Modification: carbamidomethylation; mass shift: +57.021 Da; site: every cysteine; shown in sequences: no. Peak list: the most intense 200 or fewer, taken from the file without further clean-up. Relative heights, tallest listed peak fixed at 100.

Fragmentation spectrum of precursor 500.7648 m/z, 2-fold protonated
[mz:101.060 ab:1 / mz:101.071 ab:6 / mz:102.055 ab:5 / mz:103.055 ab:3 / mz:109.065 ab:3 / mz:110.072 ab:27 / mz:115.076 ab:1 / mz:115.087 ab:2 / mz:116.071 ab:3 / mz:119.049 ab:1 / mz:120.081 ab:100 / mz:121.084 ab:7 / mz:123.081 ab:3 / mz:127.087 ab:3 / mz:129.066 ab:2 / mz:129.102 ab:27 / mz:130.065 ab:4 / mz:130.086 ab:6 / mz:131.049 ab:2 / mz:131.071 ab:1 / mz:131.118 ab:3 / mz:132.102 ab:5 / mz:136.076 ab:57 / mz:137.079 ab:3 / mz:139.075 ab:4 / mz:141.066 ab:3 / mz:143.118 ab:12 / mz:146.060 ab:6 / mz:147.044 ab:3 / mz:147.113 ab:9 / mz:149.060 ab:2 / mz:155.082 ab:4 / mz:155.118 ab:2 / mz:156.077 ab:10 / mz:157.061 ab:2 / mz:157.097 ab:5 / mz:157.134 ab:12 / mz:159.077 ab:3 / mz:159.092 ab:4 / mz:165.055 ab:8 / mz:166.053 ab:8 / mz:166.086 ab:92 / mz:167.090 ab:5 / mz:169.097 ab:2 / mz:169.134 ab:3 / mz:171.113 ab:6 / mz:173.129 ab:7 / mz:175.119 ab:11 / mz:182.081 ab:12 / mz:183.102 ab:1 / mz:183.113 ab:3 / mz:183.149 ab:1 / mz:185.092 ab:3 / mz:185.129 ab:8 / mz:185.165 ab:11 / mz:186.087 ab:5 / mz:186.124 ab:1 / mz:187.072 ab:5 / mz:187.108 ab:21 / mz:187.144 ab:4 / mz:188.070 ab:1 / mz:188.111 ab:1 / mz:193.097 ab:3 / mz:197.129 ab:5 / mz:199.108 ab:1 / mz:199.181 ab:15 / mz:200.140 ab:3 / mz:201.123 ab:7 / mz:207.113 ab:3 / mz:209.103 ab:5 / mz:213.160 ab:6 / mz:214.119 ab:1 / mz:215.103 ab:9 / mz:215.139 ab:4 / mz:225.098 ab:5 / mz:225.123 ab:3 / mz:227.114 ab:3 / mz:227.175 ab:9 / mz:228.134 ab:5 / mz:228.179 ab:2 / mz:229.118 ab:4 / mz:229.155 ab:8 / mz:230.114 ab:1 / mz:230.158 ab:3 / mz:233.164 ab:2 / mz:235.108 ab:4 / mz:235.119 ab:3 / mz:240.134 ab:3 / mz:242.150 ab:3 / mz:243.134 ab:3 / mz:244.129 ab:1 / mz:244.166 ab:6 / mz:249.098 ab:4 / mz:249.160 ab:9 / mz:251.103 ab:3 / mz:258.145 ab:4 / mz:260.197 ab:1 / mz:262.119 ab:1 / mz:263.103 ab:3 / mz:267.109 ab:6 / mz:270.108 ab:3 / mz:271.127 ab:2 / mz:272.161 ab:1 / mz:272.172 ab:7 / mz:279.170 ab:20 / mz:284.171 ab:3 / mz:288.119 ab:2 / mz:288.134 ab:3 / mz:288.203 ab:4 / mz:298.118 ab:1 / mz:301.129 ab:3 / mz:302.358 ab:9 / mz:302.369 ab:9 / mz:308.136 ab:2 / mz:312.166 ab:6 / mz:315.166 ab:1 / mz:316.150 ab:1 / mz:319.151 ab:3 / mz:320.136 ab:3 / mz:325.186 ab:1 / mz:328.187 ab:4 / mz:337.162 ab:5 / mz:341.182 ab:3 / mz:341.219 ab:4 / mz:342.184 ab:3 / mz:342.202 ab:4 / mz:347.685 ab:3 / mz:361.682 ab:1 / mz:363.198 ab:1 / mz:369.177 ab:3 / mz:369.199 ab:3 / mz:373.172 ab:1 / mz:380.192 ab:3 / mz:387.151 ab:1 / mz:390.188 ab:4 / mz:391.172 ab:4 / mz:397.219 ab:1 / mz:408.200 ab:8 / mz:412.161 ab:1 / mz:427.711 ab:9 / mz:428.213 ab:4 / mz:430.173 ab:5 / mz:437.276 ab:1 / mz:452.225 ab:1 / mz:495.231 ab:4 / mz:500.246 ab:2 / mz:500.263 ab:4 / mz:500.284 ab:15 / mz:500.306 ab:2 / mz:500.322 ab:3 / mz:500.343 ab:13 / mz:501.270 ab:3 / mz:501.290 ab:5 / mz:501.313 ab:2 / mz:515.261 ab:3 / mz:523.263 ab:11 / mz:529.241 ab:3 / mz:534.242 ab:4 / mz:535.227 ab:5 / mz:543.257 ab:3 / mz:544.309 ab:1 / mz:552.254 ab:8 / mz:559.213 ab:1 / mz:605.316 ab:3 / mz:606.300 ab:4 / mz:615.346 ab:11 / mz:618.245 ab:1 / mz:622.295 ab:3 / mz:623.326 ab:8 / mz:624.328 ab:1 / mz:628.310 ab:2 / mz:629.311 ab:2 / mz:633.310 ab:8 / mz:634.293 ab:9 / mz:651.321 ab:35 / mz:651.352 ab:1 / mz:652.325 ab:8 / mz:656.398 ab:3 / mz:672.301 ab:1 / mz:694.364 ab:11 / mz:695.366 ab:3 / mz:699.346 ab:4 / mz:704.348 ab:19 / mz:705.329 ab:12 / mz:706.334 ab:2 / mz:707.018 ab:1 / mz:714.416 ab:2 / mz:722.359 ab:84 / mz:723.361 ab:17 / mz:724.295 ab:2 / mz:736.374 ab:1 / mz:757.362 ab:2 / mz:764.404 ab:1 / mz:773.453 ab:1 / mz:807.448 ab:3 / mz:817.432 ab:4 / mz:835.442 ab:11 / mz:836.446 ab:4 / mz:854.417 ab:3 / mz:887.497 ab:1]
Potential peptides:
1. QAHASGVALF - 0.99
Formula: C45H69N13O13 | Error: +1.3 ppm | Explained intensity: 50% | Bonds covered: 7 of 9 | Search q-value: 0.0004 | Neutral mass: 999.515 Da | Specificity: one end was not made by the enzyme | Stretches of unproven order: Q1-H3
Assigned peaks: 101.071 [a1] | 110.072 [Imm-H] | 120.081 [Imm-F] | 121.084 [Imm-F+i] | 129.102 [int GV-CO] | 141.066 [int AS-H2O] | 143.118 [int VA-CO] | 157.097 [int GV] | 157.134 [int AL-CO] | 159.077 [int AS] | 166.086 [y1] | 167.090 [y1+i] | 171.113 [int VA] | 185.129 [int AL] | 209.103 [int AH] | 228.134 [int GVA] | 244.129 [int SGV] | 279.170 [y2] | 315.166 [int ASGV] | 319.151 [b3-H2O] | 320.136 [b3-NH3] | 337.162 [b3] | 341.219 [int GVAL] | 361.682 [b8(2+)] | 390.188 [b4-H2O] | 391.172 [b4-NH3] | 408.200 [b4] | 495.231 [b5] | 534.242 [b6-H2O] | 535.227 [b6-NH3] | 552.254 [b6] | 623.326 [a7] | 624.328 [a7+i] | 633.310 [b7-H2O] | 634.293 [b7-NH3] | 651.321 [b7] | 652.325 [b7+i] | 694.364 [a8] | 695.366 [a8+i] | 704.348 [b8-H2O] | 705.329 [b8-NH3] | 706.334 [b8-NH3+i] | 722.359 [b8] | 723.361 [b8+i] | 807.448 [a9] | 817.432 [b9-H2O] | 835.442 [b9] | 836.446 [b9+i]

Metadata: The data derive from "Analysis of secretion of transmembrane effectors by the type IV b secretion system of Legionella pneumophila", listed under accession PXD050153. This sample is of Legionella pneumophila origin. Protein cleavage by trypsin. Spectra from Q Exactive, fragmentation method HCD.